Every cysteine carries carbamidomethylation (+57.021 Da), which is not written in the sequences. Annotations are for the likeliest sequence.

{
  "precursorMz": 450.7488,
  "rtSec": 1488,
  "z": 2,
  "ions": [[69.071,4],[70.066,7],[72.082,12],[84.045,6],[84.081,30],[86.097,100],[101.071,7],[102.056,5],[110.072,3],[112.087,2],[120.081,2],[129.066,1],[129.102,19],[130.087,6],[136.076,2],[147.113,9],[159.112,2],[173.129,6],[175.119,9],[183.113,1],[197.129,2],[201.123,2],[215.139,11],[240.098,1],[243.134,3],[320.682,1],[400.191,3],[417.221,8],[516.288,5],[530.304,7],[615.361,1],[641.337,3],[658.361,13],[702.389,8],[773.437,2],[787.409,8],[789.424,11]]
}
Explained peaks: 175.119 [y1 +R]; 417.221 [y3 +NQ]; 530.304 [y4 +L]; 658.361 [y5 +Q]; 787.409 [y6 +E]; 243.134 [b2 +IE]; 400.191 [y3-NH3]; 641.337 [y5-NH3]; 215.139 [a2]; 84.045 [imm. E-H2O]; 86.097 [imm. L/I]; 101.071 [imm. Q]; 102.056 [imm. E]; 112.087 [imm. R-NH3]
Peptide call: IEQLNQR
Reliability: high
Modified residues: none; Matched intensity: 58%; Neutral mass: 899.483 Da

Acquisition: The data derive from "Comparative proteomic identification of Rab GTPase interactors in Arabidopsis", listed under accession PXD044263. The sample was taken from Arabidopsis thaliana. Enzymatic digestion was performed using trypsin. Spectra were acquired on Q Exactive.